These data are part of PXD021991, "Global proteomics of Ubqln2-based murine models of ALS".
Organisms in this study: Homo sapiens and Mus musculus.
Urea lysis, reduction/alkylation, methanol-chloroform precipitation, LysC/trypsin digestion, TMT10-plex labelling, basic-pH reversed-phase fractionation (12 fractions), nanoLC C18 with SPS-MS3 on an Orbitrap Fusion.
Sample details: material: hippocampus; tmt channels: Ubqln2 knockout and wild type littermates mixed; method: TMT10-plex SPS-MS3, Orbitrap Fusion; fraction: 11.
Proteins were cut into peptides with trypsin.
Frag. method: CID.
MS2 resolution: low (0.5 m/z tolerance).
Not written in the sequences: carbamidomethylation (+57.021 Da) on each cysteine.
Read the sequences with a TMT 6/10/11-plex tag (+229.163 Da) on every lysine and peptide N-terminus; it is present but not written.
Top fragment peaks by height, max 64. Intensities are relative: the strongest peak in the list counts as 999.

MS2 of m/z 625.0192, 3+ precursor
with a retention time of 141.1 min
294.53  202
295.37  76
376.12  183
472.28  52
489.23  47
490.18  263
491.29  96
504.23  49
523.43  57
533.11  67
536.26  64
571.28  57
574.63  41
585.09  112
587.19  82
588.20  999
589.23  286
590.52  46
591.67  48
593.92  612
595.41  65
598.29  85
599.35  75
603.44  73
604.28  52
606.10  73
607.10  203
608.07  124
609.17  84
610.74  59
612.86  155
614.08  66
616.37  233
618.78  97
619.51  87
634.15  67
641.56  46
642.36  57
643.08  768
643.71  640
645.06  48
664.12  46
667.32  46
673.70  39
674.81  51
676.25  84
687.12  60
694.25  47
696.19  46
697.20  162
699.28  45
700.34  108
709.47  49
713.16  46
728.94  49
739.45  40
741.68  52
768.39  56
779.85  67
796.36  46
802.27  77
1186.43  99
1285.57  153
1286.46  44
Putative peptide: LFPLNQEDVPDK
ID confidence: very strong
Next best: none found
Theoretical neutral mass: 1872.0399 Da
Precursor mass error: -2.2 ppm
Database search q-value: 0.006
Protein's organism: Mus musculus
Neutral mass: 1872.036 Da
Order taken from the database: L1-F2, P3-L4, N5-E7, P10-D11
Interpreted peaks: 588.20 = y3; 643.08 = b9(2+); 593.92 = b8(2+); 589.23 = y3+i; 490.18 = b2; 294.53 = y3(2+) or b3(2+); 376.12 = y1; 1285.57 = b9; 700.34 = b4; 1186.43 = b8; 618.78 = prec-H2O(3+); 587.19 = b3 or y8(2+); 802.27 = y5; 536.26 = b7(2+); 571.28 = y3-NH3; 796.36 = b5-H2O